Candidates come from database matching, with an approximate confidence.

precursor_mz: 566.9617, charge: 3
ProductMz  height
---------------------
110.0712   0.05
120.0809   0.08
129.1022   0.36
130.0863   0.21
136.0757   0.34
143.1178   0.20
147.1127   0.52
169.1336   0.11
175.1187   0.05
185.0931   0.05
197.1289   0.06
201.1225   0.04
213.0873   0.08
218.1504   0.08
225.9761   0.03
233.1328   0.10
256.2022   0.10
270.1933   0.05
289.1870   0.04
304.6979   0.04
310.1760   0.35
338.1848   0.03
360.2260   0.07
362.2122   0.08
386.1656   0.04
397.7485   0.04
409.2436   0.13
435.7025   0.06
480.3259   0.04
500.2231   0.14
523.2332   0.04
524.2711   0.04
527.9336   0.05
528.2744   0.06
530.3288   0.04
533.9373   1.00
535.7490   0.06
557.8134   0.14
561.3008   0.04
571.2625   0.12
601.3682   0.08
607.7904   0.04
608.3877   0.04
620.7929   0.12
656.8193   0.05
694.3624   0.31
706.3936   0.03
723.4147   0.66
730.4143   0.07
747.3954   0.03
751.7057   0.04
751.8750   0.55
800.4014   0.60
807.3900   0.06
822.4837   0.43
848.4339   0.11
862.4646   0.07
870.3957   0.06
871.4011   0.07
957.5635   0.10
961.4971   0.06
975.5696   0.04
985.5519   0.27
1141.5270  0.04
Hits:
  VPDSGREEVEAAVAAAK (confidence 99%)
Theoretical neutral mass: 1697.8584 Da | Bonds covered: 12 of 16 | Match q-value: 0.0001 | Species: Scophthalmus maximus | Neutral mass: 1697.863 Da | Residues the ladder does not order: S4-E8
Explained peaks:
533.9373: y16(3+)
800.4014: y16(2+)
751.8750: y15(2+)
147.1127: y1
129.1022: y1-18
694.3624: y14(2+)
130.0863: y1-17
620.7929: b12(2+)
169.1336: a2
601.3682: y7
218.1504: y2
360.2260: y4
730.4143: y8
435.7025: b8(2+)
870.3957: b8
197.1289: b2
289.1870: y3
530.3288: y6
201.1225: y2-17

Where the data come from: Material from Scophthalmus maximus was analysed. Experimental condition: material: liver lipid droplets; time: 48 hours post-injection; treatment: PBS injection (control). The sample was digested using trypsin. Note that the data were acquired on Q Exactive HF with HCD fragmentation.